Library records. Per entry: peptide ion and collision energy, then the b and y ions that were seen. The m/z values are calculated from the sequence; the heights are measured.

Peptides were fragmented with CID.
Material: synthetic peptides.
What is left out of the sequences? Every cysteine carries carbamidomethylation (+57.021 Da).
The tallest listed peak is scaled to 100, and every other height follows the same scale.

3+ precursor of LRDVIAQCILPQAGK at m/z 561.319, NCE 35
500.283/100% y5+,
591.837/79% b10++,
613.367/73% y6+,
726.451/57% y7+,
478.753/54% b8++,
535.295/49% b9++,
543.292/32% y10++,
886.482/28% y8+,
443.744/28% y8++,
398.737/23% b7++,
668.409/20% b6+,
597.372/19% b5+,
739.911/19% b13++,
507.774/17% y9++,
704.392/14% b12++,
796.468/14% b7+,
385.219/13% b3+,
334.708/12% b6++,
307.187/9% y6++,
956.498/9% b8+,
275.171/6% y3+,
1069.582/6% b9+,
250.645/6% y5++,
768.422/6% b14++,
363.729/5% y7++,
204.134/5% y2+,
484.288/5% b4+,
640.363/3% b11++,
599.834/3% y11++,
1182.666/2% b10+,
403.230/1% y4+,
270.192/1% b2+,
649.368/1% y12++,
299.190/1% b5++,
1014.540/1% y9+,
202.119/1% y4++,
1085.577/1% y10+,
193.113/1% b3++

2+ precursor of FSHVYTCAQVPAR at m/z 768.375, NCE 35
1065.515/100% y9+,
651.325/44% y11++,
902.451/41% y8+,
1193.541/38% b10+,
343.209/33% y3+,
471.235/26% b4+,
1164.583/24% y10+,
372.167/23% b3+,
634.298/18% b5+,
801.404/18% y7+,
442.277/14% y4+,
1094.472/13% b9+,
641.373/11% y6+,
735.346/10% b6+,
570.336/9% y5+,
694.841/8% y12++,
966.414/5% b8+,
895.377/5% b7+,
1361.631/2% b12+,
1301.642/1% y11+,
681.319/1% b12++,
582.795/1% y10++,
246.156/1% y2+,
597.274/1% b10++,
1290.594/1% b11+,
448.192/1% b7++,
533.261/1% y9++,
401.205/1% y7++,
645.800/1% b11++,
235.108/1% b2+,
321.190/1% y6++

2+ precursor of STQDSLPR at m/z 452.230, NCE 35
358.190/100% y6++,
272.172/63% y2+,
715.373/50% y6+,
587.315/50% y5+,
472.288/21% y4+,
632.289/20% b6+,
385.256/19% y3+,
189.087/16% b2+,
432.173/16% b4+,
408.714/10% y7++,
519.205/10% b5+,
317.146/4% b3+,
175.119/3% y1+,
729.341/2% b7+,
816.421/1% y7+,
294.161/1% y5++

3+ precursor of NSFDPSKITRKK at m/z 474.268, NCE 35
610.362/100% y10++,
653.878/42% y11++,
479.314/37% y8++,
430.787/32% y7++,
536.827/24% y9++,
637.846/13% b11++,
202.082/13% b2+,
645.441/9% y5+,
464.178/7% b4+,
349.151/5% b3+,
532.357/3% y4+,
445.224/2% b8++,
323.224/2% y5++,
147.113/2% y1+,
387.271/1% y6++,
573.799/1% b10++,
266.682/1% y4++,
275.208/1% y2+,
776.357/1% b7+,
216.158/1% y3++,
773.536/1% y6+,
860.568/1% y7+,
388.682/1% b7++,
495.748/1% b9++,
648.262/1% b6+,
957.620/1% y8+,
889.441/1% b8+,
1072.647/1% y9+,
561.230/1% b5+,
990.489/1% b9+

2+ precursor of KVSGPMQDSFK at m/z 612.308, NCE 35
996.445/100% y9+,
1095.514/44% y10+,
843.403/35% b8+,
381.213/25% y3+,
1077.503/18% b10+,
909.413/16% y8+,
852.392/14% y7+,
228.171/6% b2+,
930.435/6% b9+,
548.261/6% y10++,
426.700/5% y7++,
496.240/4% y4+,
600.317/4% b6+,
294.181/4% y2+,
624.299/3% y5+,
728.376/3% b7+,
315.203/3% b3+,
498.726/3% y9++,
455.210/3% y8++,
539.255/2% b10++,
378.173/2% y6++,
755.339/2% y6+,
422.205/2% b8++,
372.224/1% b4+,
469.277/1% b5+,
465.721/1% b9++,
312.653/1% y5++,
364.692/1% b7++,
235.142/1% b5++